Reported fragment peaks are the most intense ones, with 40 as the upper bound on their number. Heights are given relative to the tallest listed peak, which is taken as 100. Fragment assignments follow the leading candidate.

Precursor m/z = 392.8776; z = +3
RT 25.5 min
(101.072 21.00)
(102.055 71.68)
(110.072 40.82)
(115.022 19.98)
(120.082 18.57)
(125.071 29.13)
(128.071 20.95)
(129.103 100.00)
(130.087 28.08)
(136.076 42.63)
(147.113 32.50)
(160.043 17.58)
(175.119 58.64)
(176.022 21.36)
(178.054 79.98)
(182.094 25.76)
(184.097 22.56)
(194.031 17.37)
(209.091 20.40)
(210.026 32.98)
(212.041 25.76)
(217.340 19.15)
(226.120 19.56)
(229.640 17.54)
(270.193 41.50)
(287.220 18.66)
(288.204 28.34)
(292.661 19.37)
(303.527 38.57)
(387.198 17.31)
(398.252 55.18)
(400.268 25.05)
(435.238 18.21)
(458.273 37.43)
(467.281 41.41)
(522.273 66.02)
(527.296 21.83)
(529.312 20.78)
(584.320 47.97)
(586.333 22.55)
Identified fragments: 101.072 is immonium Q | 102.055 is immonium E | 175.119 is y1 | 270.193 is b2 | 288.204 is y2 | 292.661 is b5(2+) | 387.198 is parent-NH3(3+) | 398.252 is b3 | 435.238 is y3 | 458.273 is y4-CH4SO | 522.273 is y4 | 527.296 is b4 | 529.312 is y5-CH4SO | 584.320 is b5 | 586.333 is y6-CH4SO
Candidate peptides:
1) RIQEGASM(ox)LR - 99%
Modifications: oxidation on M8
Formula: C47H85N17O16S
Monoisotopic mass: 1175.6081 Da
Bond coverage: 8 of 9
Measured neutral mass: 1175.611 Da
Residues the ladder does not order: R1-I2

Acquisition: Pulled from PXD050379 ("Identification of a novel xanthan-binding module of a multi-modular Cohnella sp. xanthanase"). Sampled organism(s): Cohnella sp. Experimental condition: strain: 56 VKM B-36720; genome: JAZDQE000000000; material: culture supernatant (secretome); extract: in-gel tryptic digest. Proteolysis was carried out with trypsin. Instrument = Q Exactive HF; fragmentation = HCD.